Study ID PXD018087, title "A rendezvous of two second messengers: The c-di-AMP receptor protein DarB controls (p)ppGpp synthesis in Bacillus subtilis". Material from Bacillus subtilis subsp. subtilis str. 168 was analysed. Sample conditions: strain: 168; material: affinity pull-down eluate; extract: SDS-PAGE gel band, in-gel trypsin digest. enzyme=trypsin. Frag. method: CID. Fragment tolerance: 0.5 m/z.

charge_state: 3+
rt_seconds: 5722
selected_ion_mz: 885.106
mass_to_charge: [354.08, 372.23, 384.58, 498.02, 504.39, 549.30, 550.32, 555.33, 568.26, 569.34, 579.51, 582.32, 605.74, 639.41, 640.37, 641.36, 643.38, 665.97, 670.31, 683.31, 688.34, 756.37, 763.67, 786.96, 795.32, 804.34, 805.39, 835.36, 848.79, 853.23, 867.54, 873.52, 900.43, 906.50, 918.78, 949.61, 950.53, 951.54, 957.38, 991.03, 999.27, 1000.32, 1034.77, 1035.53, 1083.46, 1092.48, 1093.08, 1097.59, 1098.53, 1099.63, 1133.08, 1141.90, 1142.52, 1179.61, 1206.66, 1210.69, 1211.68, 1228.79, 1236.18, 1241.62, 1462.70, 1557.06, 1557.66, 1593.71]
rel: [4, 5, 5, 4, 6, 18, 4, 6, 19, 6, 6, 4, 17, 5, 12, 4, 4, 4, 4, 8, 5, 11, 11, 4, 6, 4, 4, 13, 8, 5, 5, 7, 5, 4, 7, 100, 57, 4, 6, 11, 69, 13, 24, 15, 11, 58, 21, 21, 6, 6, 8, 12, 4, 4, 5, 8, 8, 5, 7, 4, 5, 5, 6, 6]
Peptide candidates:
* EIEVDAVSDGETVVIPGIM[+15.9949]EHIER, probability 90%
Chemical formula: C113H185N29O42S | Intensity explained: 53% | Cleavages seen: 8 of 23 | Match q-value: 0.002 | Organism: Bacillus subtilis | Neutral mass: 2652.296 Da | Order taken from the database: E1-E3, S8-V14, P16-M19, E20-R24
Peak labels: 683.31 = y5, 1097.59 = y9, 549.30 = y9^2, 1210.69 = y10, 605.74 = y10^2, 949.61 = y17^2, 999.27 = y18^2, 1034.77 = y19^2, 1092.48 = y20^2, 1141.90 = y21^2, 372.23 = b3, 756.37 = b7, 354.08 = b3-H2O, 568.26 = b5-H2O, 639.41 = b6-H2O, 1083.46 = y20-H2O^2 or y20-NH3^2, 569.34 = b5-H2O isotope, 1098.53 = y9 isotope